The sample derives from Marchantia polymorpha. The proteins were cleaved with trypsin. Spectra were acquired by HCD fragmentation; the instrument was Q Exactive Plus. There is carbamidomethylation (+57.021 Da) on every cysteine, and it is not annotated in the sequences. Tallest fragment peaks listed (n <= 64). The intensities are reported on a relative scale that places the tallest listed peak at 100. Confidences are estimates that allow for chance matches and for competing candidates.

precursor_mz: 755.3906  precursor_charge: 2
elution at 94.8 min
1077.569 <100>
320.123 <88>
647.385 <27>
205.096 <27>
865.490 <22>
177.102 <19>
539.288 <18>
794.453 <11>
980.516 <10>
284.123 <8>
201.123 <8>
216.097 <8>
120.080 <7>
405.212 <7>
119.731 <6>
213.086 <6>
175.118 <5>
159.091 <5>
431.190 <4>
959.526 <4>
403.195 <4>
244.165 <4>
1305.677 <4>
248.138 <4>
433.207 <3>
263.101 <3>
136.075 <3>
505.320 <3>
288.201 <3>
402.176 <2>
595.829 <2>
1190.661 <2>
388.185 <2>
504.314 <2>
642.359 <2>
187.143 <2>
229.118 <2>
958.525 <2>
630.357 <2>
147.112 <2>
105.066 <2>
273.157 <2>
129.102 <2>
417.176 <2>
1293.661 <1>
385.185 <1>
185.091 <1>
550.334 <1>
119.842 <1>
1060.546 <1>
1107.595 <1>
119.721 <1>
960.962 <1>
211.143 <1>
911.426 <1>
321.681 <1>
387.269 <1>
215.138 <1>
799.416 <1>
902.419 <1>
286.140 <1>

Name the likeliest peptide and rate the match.
1. GFDLPDAFPYVLR	0.99

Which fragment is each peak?
y9 (1077.569); b3 (320.123); y5 (647.385); b2 (205.096); y7 (865.490); a2 (177.102); y9^2 (539.288); y6 (794.453); y8 (980.516); internal-PDA (284.123); internal-DL-28 (201.123); imm. F (120.080); a4 (405.212); internal-PD (213.086); y1 (175.118); internal-PDAF (431.190); y11 (1305.677); b4 (433.207); internal-FD (263.101); imm. Y (136.075); y2 (288.201); y10^2 (595.829); y10 (1190.661); internal-DL (229.118); y5-17 (630.357); internal-PD-28 (185.091); y4 (550.334); y9-17 (1060.546); internal-LP (211.143); y3 (387.269)

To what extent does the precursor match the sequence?
m/z calculated: 755.3905. Resulting error: +0.2 ppm.

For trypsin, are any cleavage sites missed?
No, none.

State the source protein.
Uncharacterized protein (Mp_3g21250, A0AAF6B364), residues 239 to 251; it is shared, with other genes numbering 1.